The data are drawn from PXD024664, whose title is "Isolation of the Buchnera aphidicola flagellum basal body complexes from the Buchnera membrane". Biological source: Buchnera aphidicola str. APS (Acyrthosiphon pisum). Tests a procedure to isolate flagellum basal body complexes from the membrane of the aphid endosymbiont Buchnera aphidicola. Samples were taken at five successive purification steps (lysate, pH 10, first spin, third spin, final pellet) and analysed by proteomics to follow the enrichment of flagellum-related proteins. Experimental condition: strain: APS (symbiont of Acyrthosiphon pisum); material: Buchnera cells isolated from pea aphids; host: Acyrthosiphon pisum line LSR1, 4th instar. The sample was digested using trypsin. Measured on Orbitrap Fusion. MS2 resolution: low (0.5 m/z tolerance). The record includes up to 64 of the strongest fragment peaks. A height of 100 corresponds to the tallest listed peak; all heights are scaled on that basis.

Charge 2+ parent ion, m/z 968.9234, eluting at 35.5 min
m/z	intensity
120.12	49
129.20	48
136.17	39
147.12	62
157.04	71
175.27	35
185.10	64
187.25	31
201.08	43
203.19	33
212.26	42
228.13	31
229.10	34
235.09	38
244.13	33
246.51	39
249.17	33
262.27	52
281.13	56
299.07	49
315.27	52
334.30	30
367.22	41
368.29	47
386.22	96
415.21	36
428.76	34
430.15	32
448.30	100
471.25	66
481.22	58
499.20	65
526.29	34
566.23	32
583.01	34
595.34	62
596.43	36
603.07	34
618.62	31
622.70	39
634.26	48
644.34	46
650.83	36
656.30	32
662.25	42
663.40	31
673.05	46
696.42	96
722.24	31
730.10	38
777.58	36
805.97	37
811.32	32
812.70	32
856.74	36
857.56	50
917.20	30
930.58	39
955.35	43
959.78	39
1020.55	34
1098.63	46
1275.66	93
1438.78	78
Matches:
1) SPNSLYSEEYATFGEDK (confidence 0.99)
Modified residues: none | Error: -2.7 ppm | Matched intensity: 46% | Bonds covered: 11 of 16 | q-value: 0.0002
Peak identities:
120.12: imm. F
129.20: y1-H2O
136.17: imm. Y
147.12: y1
157.04: a2
185.10: b2
262.27: y2
281.13: b3-H2O
299.07: b3
368.29: b4-H2O
386.22: b4
448.30: y4
481.22: b5-H2O
499.20: b5
595.34: y5
644.34: b6-H2O
662.25: b6
696.42: y6
930.58: y8
959.78: parent-H2O++
1275.66: y11
1438.78: y12